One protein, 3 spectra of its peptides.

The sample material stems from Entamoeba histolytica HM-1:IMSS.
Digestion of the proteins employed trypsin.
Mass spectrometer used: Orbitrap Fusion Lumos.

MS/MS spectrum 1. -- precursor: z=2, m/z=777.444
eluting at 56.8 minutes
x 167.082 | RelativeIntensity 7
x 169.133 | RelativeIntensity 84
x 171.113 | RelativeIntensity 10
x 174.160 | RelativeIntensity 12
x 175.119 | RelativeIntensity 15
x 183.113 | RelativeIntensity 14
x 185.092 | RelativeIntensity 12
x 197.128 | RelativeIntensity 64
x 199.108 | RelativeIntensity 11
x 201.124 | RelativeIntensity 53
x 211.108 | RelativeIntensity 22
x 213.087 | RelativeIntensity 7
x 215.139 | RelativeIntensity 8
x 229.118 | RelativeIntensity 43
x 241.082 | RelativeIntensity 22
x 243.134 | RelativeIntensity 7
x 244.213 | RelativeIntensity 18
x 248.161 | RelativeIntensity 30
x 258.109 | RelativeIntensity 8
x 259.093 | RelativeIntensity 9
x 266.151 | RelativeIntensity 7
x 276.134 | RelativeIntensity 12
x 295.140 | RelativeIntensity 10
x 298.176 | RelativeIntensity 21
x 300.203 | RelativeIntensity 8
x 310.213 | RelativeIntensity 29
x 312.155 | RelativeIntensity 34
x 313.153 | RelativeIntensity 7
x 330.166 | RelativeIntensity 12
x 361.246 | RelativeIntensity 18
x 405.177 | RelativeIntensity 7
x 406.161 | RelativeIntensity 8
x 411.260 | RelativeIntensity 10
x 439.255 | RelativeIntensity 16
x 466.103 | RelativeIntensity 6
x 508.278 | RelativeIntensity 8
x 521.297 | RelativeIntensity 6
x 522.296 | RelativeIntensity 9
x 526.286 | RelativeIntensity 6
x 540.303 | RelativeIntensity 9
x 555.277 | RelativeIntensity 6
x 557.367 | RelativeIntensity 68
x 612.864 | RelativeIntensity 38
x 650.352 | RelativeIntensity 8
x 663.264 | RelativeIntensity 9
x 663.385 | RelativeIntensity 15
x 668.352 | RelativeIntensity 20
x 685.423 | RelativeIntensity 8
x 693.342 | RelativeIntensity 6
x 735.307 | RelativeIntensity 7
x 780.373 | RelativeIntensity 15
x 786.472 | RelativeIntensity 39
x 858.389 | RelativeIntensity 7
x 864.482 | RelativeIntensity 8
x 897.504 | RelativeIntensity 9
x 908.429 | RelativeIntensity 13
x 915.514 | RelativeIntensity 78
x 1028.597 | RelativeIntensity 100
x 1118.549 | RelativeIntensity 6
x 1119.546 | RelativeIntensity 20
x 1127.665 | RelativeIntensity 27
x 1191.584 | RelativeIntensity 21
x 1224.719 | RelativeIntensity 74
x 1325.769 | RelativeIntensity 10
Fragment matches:
y9: 1028.597
internal-PV-CO: 169.133
y8: 915.514
y11: 1224.719
y5: 557.367
internal-PV: 197.128
a2: 201.124
b2: 229.118
y7: 786.472
y11++: 612.864
b3-H2O: 312.155
y2: 248.161
internal-PVI: 310.213
y10: 1127.665
b2-H2O: 211.108
internal-VTP: 298.176
y3: 361.246
internal-PVIE: 439.255
y12++: 663.385
b3: 330.166
internal-TP: 199.108
internal-TP-CO: 171.113
y12: 1325.769
internal-TPVI: 411.260
y8-H2O: 897.504
internal-PVIET: 540.303
b5-H2O: 508.278
y6: 685.423
internal-IT: 215.139
internal-IE: 243.134
b5: 526.286
Best hit: EVTPVIETQPVITK
How sure: secure, 99%

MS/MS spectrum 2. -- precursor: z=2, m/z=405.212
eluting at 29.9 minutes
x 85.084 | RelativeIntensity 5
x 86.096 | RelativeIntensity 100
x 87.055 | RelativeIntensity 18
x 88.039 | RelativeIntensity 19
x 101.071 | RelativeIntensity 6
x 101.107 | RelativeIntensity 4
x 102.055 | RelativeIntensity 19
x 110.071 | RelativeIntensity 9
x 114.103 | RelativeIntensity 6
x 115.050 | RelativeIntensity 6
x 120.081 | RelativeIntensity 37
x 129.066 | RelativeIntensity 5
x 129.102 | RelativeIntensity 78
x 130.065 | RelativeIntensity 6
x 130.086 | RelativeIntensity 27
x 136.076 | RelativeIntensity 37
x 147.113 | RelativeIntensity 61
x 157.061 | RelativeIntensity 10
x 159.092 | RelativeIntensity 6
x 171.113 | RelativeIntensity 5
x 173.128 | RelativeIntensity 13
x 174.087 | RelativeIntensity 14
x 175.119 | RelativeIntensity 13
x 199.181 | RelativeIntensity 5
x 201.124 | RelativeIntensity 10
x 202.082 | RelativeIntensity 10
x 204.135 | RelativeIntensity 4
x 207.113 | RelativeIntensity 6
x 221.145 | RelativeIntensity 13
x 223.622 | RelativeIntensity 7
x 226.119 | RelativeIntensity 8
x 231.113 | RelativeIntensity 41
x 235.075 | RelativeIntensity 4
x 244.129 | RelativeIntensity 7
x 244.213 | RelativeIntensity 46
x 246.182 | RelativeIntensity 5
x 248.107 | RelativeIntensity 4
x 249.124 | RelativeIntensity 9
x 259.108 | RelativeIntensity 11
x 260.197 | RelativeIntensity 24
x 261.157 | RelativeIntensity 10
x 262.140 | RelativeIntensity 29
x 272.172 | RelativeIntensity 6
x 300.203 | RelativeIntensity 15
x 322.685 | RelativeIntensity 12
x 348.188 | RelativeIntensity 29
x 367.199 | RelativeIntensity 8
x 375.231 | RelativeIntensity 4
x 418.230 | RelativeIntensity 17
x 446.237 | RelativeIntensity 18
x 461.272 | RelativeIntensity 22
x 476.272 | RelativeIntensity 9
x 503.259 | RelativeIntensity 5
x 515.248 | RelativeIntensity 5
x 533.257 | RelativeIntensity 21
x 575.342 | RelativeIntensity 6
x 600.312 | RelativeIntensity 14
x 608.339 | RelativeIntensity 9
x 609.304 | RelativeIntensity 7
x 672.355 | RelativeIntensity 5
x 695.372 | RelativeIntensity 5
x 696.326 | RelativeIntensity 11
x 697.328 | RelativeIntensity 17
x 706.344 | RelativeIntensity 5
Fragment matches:
imm L/I: 86.096
y1-H2O: 129.102
y1: 147.113
imm F: 120.081
y3: 348.188
y1-NH3: 130.086
y4: 461.272
a1: 87.055
a2: 174.087
b2: 202.082
y2: 261.157
y5: 608.339
y2-NH3: 244.129
y6: 695.372
imm K: 101.107
Best hit: NSFISNK
How sure: secure, 99%

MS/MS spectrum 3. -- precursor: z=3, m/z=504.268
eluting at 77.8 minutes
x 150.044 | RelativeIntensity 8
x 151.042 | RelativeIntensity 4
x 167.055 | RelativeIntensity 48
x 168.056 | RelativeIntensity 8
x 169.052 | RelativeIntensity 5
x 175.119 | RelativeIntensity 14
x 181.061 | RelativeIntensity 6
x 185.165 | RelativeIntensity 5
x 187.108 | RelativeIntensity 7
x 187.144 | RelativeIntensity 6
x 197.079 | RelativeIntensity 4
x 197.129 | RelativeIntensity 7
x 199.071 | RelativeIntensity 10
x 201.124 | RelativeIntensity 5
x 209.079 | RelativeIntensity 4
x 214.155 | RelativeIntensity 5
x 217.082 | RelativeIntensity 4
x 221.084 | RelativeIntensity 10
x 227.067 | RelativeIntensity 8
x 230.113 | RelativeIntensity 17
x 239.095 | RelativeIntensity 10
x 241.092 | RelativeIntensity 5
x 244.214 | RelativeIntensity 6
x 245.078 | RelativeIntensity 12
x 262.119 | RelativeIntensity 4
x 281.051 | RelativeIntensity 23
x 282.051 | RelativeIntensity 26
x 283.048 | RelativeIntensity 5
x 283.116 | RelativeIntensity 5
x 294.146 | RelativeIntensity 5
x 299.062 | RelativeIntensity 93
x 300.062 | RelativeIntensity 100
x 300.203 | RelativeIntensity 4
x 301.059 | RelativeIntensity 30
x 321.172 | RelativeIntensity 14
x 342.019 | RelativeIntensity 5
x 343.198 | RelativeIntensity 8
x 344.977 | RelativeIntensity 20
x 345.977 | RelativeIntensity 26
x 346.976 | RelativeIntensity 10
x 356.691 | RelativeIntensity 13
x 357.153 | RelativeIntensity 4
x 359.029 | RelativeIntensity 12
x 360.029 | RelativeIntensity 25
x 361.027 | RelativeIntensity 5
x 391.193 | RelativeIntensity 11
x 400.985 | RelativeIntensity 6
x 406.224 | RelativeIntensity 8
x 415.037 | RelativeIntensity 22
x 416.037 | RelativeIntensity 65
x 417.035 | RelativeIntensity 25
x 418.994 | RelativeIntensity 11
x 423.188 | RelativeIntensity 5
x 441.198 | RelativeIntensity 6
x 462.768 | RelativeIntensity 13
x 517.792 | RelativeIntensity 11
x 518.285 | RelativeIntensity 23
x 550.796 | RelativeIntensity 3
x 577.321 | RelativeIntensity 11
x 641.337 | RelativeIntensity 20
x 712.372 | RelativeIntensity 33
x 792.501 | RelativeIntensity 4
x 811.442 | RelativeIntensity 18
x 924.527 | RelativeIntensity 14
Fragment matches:
y6: 712.372
y9-NH3++: 518.285
y5: 641.337
y7: 811.442
y8: 924.527
y5++: 321.172
y1: 175.119
y6++: 356.691
y8++: 462.768
b2: 245.078
y10++: 577.321
y3: 391.193
y9-H2O++: 517.792
internal-LTQ: 343.198
y7++: 406.224
b2-H2O: 227.067
b4-H2O: 441.198
a2: 217.082
Best hit: EDLTQLVAHLTDR
How sure: secure, 99%

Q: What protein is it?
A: TLDc domain-containing protein (EHI_130740, C4LXF2).

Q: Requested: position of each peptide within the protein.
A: EDLTQLVAHLTDR (8-20), EVTPVIETQPVITK (59-72), NSFISNK (204-210).

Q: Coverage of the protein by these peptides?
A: covered=34; length=244 residues; coverage=14%